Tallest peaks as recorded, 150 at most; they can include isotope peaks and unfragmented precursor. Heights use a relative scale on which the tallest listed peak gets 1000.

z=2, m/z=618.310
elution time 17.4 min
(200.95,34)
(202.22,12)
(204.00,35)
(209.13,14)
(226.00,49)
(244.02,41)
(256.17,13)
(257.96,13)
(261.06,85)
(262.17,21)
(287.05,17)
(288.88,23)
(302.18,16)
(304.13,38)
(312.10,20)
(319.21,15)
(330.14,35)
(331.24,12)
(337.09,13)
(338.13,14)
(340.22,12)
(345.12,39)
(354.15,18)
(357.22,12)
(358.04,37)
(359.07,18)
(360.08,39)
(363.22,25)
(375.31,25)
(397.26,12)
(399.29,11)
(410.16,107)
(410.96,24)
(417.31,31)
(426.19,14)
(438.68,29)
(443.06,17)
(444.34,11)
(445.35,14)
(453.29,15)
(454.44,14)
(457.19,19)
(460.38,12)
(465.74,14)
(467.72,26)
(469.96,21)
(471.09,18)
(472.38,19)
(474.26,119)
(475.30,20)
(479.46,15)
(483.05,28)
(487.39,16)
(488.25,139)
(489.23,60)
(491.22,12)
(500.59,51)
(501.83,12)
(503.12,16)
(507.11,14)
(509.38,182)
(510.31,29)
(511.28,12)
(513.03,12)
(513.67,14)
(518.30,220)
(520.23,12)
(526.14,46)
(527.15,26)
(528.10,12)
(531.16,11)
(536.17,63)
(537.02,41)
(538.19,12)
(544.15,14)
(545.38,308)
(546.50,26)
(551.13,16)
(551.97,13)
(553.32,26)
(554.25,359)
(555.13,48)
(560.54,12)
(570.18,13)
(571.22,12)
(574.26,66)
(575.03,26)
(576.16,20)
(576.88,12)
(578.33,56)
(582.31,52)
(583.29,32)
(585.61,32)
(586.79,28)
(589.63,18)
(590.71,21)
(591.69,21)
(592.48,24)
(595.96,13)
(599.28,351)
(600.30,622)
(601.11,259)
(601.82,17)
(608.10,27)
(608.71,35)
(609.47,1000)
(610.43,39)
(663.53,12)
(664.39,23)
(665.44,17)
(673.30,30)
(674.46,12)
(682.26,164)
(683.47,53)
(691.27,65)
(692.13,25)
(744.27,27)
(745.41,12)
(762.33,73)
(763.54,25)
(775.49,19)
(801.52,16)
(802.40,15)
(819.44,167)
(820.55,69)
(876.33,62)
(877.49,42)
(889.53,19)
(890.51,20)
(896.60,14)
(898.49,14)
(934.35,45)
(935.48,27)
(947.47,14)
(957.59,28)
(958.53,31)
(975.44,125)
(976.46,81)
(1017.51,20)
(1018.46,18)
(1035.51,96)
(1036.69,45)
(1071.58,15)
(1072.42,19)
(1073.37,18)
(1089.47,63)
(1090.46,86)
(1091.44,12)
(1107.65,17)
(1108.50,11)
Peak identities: 261.06 (y2 +NK), 474.26 (y4 +NV), 545.38 (y5 +A), 682.26 (y6 +H), 819.44 (y7 +H), 410.16 (y7^2+), 934.35 (y8 +D), 1035.51 (y9 +T), 518.30 (y9^2+), 417.31 (b4), 554.25 (b5 +H), 691.27 (b6 +H), 762.33 (b7 +A), 876.33 (b8 +N), 975.44 (b9 +V), 488.25 (b9^2+), 1089.47 (b10 +N), 509.38 (y9-H2O^2+), 673.30 (b6-H2O), 744.27 (b7-H2O), 609.47 (precursor-H2O^2+), 475.30 (y4 isotope), 546.50 (y5 isotope), 555.13 (b5 isotope), 674.46 (b6-H2O isotope), 692.13 (b6 isotope), 745.41 (b7-H2O isotope), 820.55 (y7 isotope), 877.49 (b8 isotope), 935.48 (y8 isotope), 976.46 (b9 isotope), 1036.69 (y9 isotope)
Likeliest peptide: SITDHHANVNK (confidence 0.99)
Theoretical neutral mass: 1234.6054 Da; Explained intensity: 50%; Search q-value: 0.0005; Source protein: Triacylglycerol esterase/lipase EstA (Alpha/beta hydrolase family) (HNR31_000822, A0A7V9Z4R9); Residues: 198-208; Taxon: Thermaerobacillus caldiproteolyticus; Measured neutral mass: 1234.605 Da; Stretches of unproven order: S1-I2

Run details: The origin of the sample is Thermaerobacillus caldiproteolyticus. Sample details: strain: 1A02591; material: culture supernatant (secretome); medium: casein medium (0.3% casein, 0.2% yeast extract, artificial seawater, pH 7.5); time: 12 h growth at 55°C; extract: TCA/acetone precipitated proteins, trypsin digest; genome: JAEILW000000000. Proteins were proteolysed with trypsin. The spectra come from LTQ Orbitrap Elite, and fragmentation was by CID. Fragments were measured at unit resolution, so match them within 0.5 m/z.